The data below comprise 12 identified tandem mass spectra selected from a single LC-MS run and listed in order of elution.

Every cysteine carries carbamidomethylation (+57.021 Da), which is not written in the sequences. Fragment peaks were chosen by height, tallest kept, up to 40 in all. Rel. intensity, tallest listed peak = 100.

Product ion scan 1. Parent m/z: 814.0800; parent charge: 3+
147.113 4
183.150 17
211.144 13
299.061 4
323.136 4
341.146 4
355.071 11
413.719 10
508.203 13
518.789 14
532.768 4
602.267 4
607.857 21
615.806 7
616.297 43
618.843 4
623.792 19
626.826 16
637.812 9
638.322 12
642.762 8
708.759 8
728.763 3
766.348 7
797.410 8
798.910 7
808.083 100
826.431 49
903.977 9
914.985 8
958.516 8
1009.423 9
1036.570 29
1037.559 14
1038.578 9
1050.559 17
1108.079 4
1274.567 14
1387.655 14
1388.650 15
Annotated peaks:
147.113,y1
616.297,y6
826.431,y8
413.719,y8^2
1036.570,y10
518.789,y10^2
914.985,y17^2
958.516,y18^2
1050.559,y20^2
1108.079,y21^2
341.146,b3
323.136,b3-H2O
508.203,b5-NH3
1009.423,b9-NH3
602.267,b11-NH3^2
1274.567,b12-NH3
1387.655,b13-NH3
798.910,b15-H2O^2
903.977,b17-H2O^2
808.083,precursor-H2O^3
183.150,int(LP-CO)
211.144,int(LP)
1388.650,b13-NH3 iso1
Putative peptide: QPDPSSEERPPALPLPLPGGEEK, good
PTMs: none
Elemental formula: C107H170N28O37
Protein match: Synaptotagmin-3 (SYT3, Q9BQG1)
Residues: 241-263

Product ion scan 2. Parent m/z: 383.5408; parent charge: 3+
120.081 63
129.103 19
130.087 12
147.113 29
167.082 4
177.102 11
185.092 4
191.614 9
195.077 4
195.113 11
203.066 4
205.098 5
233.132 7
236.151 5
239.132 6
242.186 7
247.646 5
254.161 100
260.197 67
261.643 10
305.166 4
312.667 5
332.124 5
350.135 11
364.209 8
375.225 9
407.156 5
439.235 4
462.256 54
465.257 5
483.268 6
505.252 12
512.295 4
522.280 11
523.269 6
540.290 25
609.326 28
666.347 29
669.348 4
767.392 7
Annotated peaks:
147.113,y1
260.197,y2
375.225,y3
462.256,y4
609.326,y5
305.166,y5^2
666.347,y6
767.392,y7
254.161,b2
191.614,b3^2
483.268,b4
540.290,b5
129.103,y1-H2O
130.087,y1-NH3
242.186,y2-H2O
236.151,b2-H2O
364.209,b3-H2O
465.257,b4-H2O
233.132,b4-H2O^2
522.280,b5-H2O
261.643,b5-H2O^2
669.348,b6-H2O
512.295,a5
177.102,int(GF-CO)
203.066,int(SD)
205.098,int(GF)
332.124,int(FSD-H2O)
350.135,int(FSD)
407.156,int(GFSD)
120.081,F immonium
Putative peptide: RPQTGFSDIK, firm
PTMs: none
Elemental formula: C50H81N15O16
Protein match: Protein kinase C zeta type (PRKCZ, Q05513)
Residues: 504-513

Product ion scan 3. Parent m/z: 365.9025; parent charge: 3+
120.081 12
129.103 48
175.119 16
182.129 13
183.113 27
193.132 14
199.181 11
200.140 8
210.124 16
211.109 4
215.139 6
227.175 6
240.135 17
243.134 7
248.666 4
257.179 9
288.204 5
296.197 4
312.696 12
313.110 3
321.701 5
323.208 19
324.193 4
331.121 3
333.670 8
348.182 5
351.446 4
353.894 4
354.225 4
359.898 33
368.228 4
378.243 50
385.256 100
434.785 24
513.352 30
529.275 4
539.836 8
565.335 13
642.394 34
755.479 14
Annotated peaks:
175.119,y1
288.204,y2
385.256,y3
193.132,y3^2
513.352,y4
257.179,y4^2
642.394,y5
321.701,y5^2
755.479,y6
378.243,y6^2
434.785,y7^2
368.228,y3-NH3
248.666,y4-NH3^2
312.696,y5-H2O^2
210.124,b2-H2O
211.109,b2-NH3
323.208,b3-H2O
324.193,b3-NH3
565.335,b5-H2O
200.140,a2
359.898,precursor-H2O^3
199.181,int(IL-CO)
215.139,int(LE-CO)
227.175,int(IL)
243.134,int(LE)
Putative peptide: QVILEKPIR, firm
PTMs: none
Elemental formula: C50H90N14O13
Protein match: Protein kinase C zeta type (PRKCZ, Q05513)
Residues: 468-476

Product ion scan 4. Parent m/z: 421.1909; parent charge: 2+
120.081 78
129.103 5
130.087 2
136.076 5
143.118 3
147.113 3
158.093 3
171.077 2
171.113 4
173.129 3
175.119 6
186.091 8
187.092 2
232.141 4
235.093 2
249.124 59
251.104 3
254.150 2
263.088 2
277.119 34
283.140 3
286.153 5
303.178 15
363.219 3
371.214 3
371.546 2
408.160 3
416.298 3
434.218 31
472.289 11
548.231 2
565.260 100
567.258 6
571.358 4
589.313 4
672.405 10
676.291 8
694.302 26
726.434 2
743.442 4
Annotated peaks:
175.119,y1
232.141,y2
303.178,y3
434.218,y4
565.260,y5
694.302,y6
277.119,b2
408.160,b3
158.093,y1-NH3
286.153,y3-NH3
548.231,y5-NH3
676.291,y6-H2O
249.124,a2
235.093,int(MM-CO)
263.088,int(MM)
120.081,F immonium
Putative peptide: FEMMAGR, firm
PTMs: none
Elemental formula: C35H56N10O10S2

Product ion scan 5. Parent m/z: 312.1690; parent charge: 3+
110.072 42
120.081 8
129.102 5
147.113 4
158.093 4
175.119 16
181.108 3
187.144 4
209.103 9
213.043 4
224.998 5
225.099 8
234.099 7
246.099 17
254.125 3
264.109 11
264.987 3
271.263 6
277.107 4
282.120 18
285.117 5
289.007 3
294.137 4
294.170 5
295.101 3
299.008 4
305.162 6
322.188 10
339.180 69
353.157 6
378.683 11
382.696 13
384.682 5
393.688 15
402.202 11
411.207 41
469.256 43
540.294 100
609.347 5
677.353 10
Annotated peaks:
175.119,y1
322.188,y2
469.256,y3
540.294,y4
677.353,y5
339.180,y5^2
382.696,y6^2
158.093,y1-NH3
305.162,y2-NH3
181.108,int(HA-CO)
209.103,int(HA)
225.099,int(SH)
110.072,H immonium
120.081,F immonium
Putative peptide: [Acetyl]-KSHAFFR, firm
PTMs: acetylation on the N-terminus
Elemental formula: C44H63N13O10
Protein match: Protein kinase C zeta type (PRKCZ, Q05513)
Residues: 513-519

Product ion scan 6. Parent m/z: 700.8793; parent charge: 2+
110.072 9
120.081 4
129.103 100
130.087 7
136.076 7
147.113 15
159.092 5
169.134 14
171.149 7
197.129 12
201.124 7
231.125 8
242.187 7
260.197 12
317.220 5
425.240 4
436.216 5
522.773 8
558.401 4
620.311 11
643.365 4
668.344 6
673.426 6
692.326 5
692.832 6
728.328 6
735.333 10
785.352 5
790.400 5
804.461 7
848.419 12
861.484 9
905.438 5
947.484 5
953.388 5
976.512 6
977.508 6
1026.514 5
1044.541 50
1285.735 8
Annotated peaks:
147.113,y1
260.197,y2
317.220,y3
620.311,y6
735.333,y7
848.419,y8
947.484,y9
1044.541,y10
522.773,y10^2
1285.735,y12
643.365,y12^2
129.103,y1-H2O
130.087,y1-NH3
242.187,y2-H2O
1026.514,y10-H2O
201.124,a2
425.240,int(PVID)
Putative peptide: DLKPVIDGMDGIK, firm
PTMs: none
Elemental formula: C61H105N15O20S
Protein match: Protein kinase C zeta type (PRKCZ, Q05513)
Residues: 230-242

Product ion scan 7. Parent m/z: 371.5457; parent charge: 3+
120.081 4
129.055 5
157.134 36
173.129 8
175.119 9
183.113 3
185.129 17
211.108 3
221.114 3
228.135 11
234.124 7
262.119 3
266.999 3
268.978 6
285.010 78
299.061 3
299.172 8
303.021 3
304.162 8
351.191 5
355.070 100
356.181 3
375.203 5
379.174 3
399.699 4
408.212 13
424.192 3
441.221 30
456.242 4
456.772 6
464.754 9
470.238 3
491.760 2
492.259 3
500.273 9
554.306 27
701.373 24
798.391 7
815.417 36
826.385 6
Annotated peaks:
175.119,y1
304.162,y2
441.221,y3
221.114,y3^2
554.306,y4
701.373,y5
351.191,y5^2
815.417,y6
408.212,y6^2
464.754,y7^2
500.273,y8^2
185.129,b2
424.192,y3-NH3
798.391,y6-NH3
399.699,y6-NH3^2
456.242,y7-NH3^2
491.760,y8-NH3^2
157.134,a2
228.135,int(LN)
234.124,int(NF-CO)
262.119,int(NF)
299.172,int(ALN)
375.203,int(LNF)
120.081,F immonium
492.259,y8-NH3^2 iso1
Putative peptide: IALNFLHER, firm
PTMs: none
Elemental formula: C51H81N15O13
Protein match: Protein kinase C zeta type (PRKCZ, Q05513)
Residues: 362-370

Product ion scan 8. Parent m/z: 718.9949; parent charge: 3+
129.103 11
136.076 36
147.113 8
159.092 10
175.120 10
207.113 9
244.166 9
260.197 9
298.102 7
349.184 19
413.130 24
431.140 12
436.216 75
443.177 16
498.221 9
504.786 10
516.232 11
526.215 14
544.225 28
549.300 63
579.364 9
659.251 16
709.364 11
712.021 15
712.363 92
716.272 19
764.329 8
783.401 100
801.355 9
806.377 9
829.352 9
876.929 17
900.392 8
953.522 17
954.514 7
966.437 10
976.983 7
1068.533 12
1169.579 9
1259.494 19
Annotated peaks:
175.120,y1
349.184,y3
436.216,y4
549.300,y5
712.363,y6
783.401,y7
1068.533,y10
1169.579,y11
806.377,y15^2
431.140,b4
544.225,b5
1259.494,b12
298.102,b3-H2O
413.130,b4-H2O
526.215,b5-H2O
516.232,a5
443.177,int(PSEE)
659.251,int(PSEETD)
136.076,Y immonium
Putative peptide: EDADLPSEETDGIAYISSSR, firm
PTMs: none
Elemental formula: C89H139N23O39
Protein match: Protein kinase C zeta type (PRKCZ, Q05513)
Residues: 200-219

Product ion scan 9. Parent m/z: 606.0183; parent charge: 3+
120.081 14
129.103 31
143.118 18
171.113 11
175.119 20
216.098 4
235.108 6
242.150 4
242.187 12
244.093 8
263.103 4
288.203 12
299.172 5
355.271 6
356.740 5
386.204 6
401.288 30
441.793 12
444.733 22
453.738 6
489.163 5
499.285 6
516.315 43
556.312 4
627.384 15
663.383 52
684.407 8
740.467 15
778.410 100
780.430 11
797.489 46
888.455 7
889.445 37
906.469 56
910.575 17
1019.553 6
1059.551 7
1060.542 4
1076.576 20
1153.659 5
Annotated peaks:
175.119,y1
288.203,y2
401.288,y3
516.315,y4
663.383,y5
778.410,y6
906.469,y7
453.738,y7^2
1019.553,y8
1076.576,y9
242.187,b2
355.271,b3
627.384,b6
740.467,b7
797.489,b8
910.575,b9
1153.659,b11
499.285,y4-NH3
888.455,y7-H2O
889.445,y7-NH3
444.733,y7-H2O^2
1059.551,y9-NH3
143.118,int(GL-CO)
171.113,int(GL)
216.098,int(SQ)
235.108,int(DF-CO)
242.150,int(LQ)
244.093,int(QD)
263.103,int(DF)
299.172,int(QGL)
386.204,int(ISQG)
120.081,F immonium
Putative peptide: IKISQGLGLQDFDLIR, firm
PTMs: none
Elemental formula: C82H138N22O24
Protein match: Protein kinase C zeta type (PRKCZ, Q05513)
Residues: 241-256

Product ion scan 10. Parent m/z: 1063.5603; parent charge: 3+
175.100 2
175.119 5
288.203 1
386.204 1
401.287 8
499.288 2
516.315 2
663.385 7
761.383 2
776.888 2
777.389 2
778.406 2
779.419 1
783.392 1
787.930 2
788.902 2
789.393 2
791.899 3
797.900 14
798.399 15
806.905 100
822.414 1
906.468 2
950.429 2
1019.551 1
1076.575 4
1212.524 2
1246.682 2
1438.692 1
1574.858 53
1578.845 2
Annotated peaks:
175.119,y1
288.203,y2
401.287,y3
516.315,y4
663.385,y5
778.406,y6
906.468,y7
1019.551,y8
1076.575,y9
1246.682,y11
1574.858,y14
787.930,y14^2
499.288,y4-NH3
761.383,y6-NH3
779.419,y14-NH3^2
386.204,int(ISQG)
Putative peptide: SEDLKPVIDGM[Oxidation]DGIKISQGLGLQDFDLIR, good
PTMs: oxidation on M11
Elemental formula: C139H230N36O47S
Protein match: Protein kinase C zeta type (PRKCZ, Q05513)
Residues: 228-256

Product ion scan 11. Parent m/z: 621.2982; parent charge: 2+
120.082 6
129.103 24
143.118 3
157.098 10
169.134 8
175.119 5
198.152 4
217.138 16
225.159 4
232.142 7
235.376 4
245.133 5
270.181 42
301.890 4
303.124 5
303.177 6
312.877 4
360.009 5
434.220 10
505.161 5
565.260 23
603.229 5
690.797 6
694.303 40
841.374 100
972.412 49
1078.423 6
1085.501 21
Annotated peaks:
175.119,y1
232.142,y2
303.177,y3
434.220,y4
565.260,y5
694.303,y6
841.374,y7
972.412,y8
1085.501,y9
157.098,b2
270.181,b3
129.103,a2
217.138,int(LM-CO)
245.133,int(LM)
120.082,F immonium
Putative peptide: GVLMFEMMAGR, firm
PTMs: none
Elemental formula: C53H88N14O14S3

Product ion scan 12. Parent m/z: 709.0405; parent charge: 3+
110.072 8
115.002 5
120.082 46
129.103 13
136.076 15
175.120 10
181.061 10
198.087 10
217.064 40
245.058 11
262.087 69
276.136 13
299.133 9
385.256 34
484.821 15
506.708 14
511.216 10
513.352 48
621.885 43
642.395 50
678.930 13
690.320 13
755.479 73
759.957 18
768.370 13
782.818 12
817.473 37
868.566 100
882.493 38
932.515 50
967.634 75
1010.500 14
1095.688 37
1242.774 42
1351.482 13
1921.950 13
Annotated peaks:
175.120,y1
385.256,y3
513.352,y4
642.395,y5
755.479,y6
868.566,y7
967.634,y8
1095.688,y9
621.885,y10^2
759.957,y12^2
817.473,y13^2
932.515,y15^2
262.087,b2
198.087,b2-CH4SO
245.058,b2-NH3
276.136,int(FQ)
120.082,F immonium
136.076,Y immonium
Putative peptide: M[Oxidation]NTEDYLFQVILEKPIR, firm
PTMs: oxidation on M1
Elemental formula: C96H153N23O29S
Protein match: Protein kinase C zeta type (PRKCZ, Q05513)
Residues: 460-476

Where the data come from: The biological material was derived from Homo sapiens. MS2 fragmentation method: HCD.